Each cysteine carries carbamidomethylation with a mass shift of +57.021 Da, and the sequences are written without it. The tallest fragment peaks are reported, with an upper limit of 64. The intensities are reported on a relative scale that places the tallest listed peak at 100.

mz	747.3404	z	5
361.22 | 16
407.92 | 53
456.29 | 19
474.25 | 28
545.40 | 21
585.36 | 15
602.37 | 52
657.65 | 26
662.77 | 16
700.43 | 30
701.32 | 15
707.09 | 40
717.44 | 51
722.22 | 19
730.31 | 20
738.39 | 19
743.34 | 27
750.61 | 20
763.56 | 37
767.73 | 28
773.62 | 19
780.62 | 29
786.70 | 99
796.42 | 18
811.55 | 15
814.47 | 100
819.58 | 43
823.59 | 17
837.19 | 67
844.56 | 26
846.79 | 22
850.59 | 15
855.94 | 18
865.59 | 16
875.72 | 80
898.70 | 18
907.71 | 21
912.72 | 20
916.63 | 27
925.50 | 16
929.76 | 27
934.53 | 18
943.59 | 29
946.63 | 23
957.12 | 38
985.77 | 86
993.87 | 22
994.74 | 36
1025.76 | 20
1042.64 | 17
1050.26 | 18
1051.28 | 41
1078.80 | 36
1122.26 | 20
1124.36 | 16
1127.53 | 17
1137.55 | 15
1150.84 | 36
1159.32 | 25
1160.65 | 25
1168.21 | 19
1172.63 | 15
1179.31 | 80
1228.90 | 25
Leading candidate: NVTHNSSGHILHDLFWQNM(ox)SPEGGDEPDGALADR, almost certain
Monoisotopic mass: 3731.6659 Da; Precursor error: -0.1 ppm; Bond coverage: 16 of 33; Residues whose order the peaks leave open: N1-H9, H12-D13, W16-N18, P21-E22, G23-D25, A32-R34
Identified fragments:
814.47 → y8
837.19 → b15^2
407.92 → y8^2
602.37 → y6
717.44 → y7
1051.28 → b18^2
707.09 → b13^2
763.56 → b14^2
943.59 → y9
474.25 → y4
743.34 → y15^2
1159.32 → b20-18^2
1160.65 → b11
545.40 → y5
456.29 → y4-18
1168.21 → b20^2
796.42 → y8-18
934.53 → b9
925.50 → y9-18
361.22 → y3
585.36 → y6-17
1172.63 → y12

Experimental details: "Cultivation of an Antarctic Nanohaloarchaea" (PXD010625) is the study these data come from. Conditions of this sample: run type: fraction series; organism: Candidatus Nanohaloarchaeum antarcticus with Halorubrum lacusprofundi (enrichment co-culture); material: cells (whole cell protein extract); extract: SDS-PAGE gel slice, in-gel trypsin digest; fraction: gel slice below 52 kDa. The sample was digested using trypsin. Analysis was carried out on Orbitrap Fusion Lumos. Expect fragment mass errors of up to 0.5 m/z.